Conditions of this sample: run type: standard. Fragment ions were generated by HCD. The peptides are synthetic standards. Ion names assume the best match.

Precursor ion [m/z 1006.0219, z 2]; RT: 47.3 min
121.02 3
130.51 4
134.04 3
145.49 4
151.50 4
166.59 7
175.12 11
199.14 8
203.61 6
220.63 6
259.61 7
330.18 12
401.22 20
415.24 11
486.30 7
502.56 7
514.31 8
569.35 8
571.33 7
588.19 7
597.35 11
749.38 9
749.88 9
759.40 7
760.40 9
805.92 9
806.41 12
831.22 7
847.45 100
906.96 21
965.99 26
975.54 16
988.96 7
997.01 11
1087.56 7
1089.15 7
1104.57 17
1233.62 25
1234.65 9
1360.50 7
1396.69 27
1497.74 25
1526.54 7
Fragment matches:
  175.12 y1+ +R
  847.45 y7+
  975.54 y8+ +K
  1104.57 y9+ +E
  1233.62 y10+ +E
  1396.69 y11+ +Y
  1497.74 y12+ +T
  749.38 y12++
  805.92 y13++ +L
  906.96 y15++ +MA
  199.14 b2+ +VV
  330.18 b3+ +M
  401.22 b4+ +A
  514.31 b5+ +L
  1087.56 y9-NH3+
  597.35 b6-H2O+
  760.40 b7-H2O+
  997.01 p-H2O++
  415.24 VMAL internal
  749.88 y12++ 13C
Peptide call: VVMALTYEEKPPYAMLR [very high]
Molecular formula: C92H147N21O25S2
Matched intensity: 68%
Backbone bonds with an ion: 10 of 16
Neutral mass: 2010.029 Da